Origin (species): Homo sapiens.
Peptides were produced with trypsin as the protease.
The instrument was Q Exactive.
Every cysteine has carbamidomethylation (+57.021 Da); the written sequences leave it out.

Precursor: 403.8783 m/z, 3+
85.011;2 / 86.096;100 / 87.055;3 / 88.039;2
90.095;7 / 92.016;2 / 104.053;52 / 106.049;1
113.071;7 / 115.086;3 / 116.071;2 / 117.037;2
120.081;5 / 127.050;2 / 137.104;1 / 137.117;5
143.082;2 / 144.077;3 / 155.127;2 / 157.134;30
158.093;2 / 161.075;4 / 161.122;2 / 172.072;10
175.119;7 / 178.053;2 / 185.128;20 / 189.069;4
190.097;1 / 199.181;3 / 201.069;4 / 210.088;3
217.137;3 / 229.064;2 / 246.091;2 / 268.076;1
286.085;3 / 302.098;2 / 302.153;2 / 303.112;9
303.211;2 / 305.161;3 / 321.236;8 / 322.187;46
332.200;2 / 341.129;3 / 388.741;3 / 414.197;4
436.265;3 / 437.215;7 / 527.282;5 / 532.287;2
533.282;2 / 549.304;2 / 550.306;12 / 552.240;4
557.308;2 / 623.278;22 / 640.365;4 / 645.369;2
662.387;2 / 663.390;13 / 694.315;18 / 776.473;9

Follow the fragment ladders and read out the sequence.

The precursor ion at m/z 403.8783 carries charge 3+, so its neutral mass is 1208.613 Da.

The y ladder begins at 19.018 (water plus a proton) and is read from the C-terminus:
y1 155.127: +136.109 = K(+8.01)
y2 321.236: +166.109 = R(+10.01)
y3 436.265: +115.029 = D
y4 550.306: +114.041 = N
y5 663.390: +113.084 = L/I
y6 776.473: +113.083 = L/I
Last y -> MH+ (whole peptide): 433.15 = an unread stretch

b ions read from the N-terminal end; the starting point is a proton (1.007):
b2 246.091: +245.084 = a gap that could be M + N
b3 303.112: +57.021 = G

b 303.112 plus y 776.473 differs from the neutral mass plus two protons by 131.04 = M

So far the sequence reads [245.084]GMLLNDR[Label:13C(6)15N(4)]K[Label:13C(6)15N(2)], with masses in place of the unread parts. Mass does not tell L from I, so L stands for either.

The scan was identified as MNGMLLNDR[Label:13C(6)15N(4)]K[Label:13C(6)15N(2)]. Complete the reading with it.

The gap of 245.084 is MN, calculated 245.083.
Calculated mass 1208.612 Da; observed 1208.613 Da.

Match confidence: near certain
Matched peaks:
86.096,L/I immonium
87.055,N immonium
88.039,D immonium
104.053,M immonium
137.117,y1-H2O
144.077,NG-CO internal
155.127,y1
161.075,GM-CO internal
161.122,y2²⁺
172.072,NG internal
189.069,GM internal
229.064,b2-NH3
246.091,b2
286.085,b3-NH3
302.153,GML internal
303.112,b3
321.236,y2
332.200,y5²⁺
388.741,y6²⁺
436.265,y3
533.282,y4-NH3
550.306,y4
663.390,y5
776.473,y6